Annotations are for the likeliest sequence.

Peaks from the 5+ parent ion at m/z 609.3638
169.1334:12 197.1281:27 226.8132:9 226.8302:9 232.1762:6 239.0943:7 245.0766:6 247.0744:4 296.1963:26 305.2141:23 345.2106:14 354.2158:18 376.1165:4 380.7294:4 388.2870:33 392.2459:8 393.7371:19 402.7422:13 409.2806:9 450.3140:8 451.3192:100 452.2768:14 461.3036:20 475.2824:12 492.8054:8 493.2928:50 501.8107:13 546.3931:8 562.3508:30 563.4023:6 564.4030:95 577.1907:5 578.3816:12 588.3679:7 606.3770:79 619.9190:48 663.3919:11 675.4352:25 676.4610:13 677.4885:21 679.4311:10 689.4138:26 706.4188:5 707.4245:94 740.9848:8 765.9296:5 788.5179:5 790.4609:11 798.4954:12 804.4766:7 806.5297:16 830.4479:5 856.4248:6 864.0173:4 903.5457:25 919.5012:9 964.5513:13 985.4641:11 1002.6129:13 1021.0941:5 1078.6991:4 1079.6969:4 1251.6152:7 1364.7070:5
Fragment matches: internal PV-CO 169.1334; internal PV 197.1281; internal DE 245.0766; internal MD 247.0744; internal PVV 296.1963; intact tag 305.2141; internal MDE 376.1165; b1 392.2459; internal PVVI 409.2806; y1 451.3192; b2-H2O 475.2824; b2 493.2928; y2-H2O 546.3931; internal K(tmtpro)E 562.3508; y2 564.4030; a3 578.3816; b3-H2O 588.3679; b3 606.3770; y5²⁺ 619.9190; internal EIK(tmtpro) 675.4352; y6²⁺ 676.4610; y3 677.4885; a4 679.4311; b4-H2O 689.4138; b4 707.4245; y7²⁺ 740.9848; y4-H2O 788.5179; internal DEIK(tmtpro) 790.4609; y8²⁺ 798.4954; b5 804.4766; y4 806.5297; y9²⁺ 864.0173; b6 903.5457; y11²⁺ 964.5513; b7 1002.6129; y12²⁺ 1021.0941
Top hit: (tmtpro)-STLTPVVISNMDEIK(tmtpro)ELIK(tmtpro) (confident, 99%)
Formula: C118[13C]21H239N25[15N]6O40S
Precursor error: -1.4 ppm
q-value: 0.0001
Measured neutral mass: 3041.783 Da
Order not fixed by the main ion series: S9-N10

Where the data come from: Digestion was done with trypsin. The experiment used Orbitrap Fusion Lumos as its mass spectrometer.